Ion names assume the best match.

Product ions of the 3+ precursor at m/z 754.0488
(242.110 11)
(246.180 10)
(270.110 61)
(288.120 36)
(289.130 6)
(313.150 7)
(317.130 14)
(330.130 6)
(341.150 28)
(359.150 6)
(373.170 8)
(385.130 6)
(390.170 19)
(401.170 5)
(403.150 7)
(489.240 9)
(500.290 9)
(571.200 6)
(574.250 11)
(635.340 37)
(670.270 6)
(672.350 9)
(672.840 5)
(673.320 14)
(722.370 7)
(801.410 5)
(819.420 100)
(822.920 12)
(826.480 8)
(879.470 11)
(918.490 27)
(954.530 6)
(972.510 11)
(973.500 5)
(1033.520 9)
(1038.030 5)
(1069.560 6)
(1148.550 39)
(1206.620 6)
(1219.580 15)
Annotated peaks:
y4	500.290
y7 +PTK	826.480
y8 +Q	954.530
y9 +D	1069.560
y10 +H	1206.620
y11++ +H	672.350
y14++ +STI	822.920
y15++ +L	879.470
y16++ +W	972.510
y17++ +M	1038.030
b3 +NAM	317.130
a3	289.130
Assignment: NAMWLSTIHHDQPTKPLDR, probability 99%
Formula: C99H154N30O29S; Measured neutral mass: 2259.125 Da

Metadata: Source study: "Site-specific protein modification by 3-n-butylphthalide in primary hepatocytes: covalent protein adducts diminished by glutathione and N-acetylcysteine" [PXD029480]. Sample from Rattus norvegicus. Primary rat hepatocyte proteins digested and analysed by LC-MS/MS on a Q Exactive HF-X to identify 3-OH-NBP-modified Cys, Lys and Ser sites. For digestion, trypsin was used. Spectrometer: Q Exactive HF-X.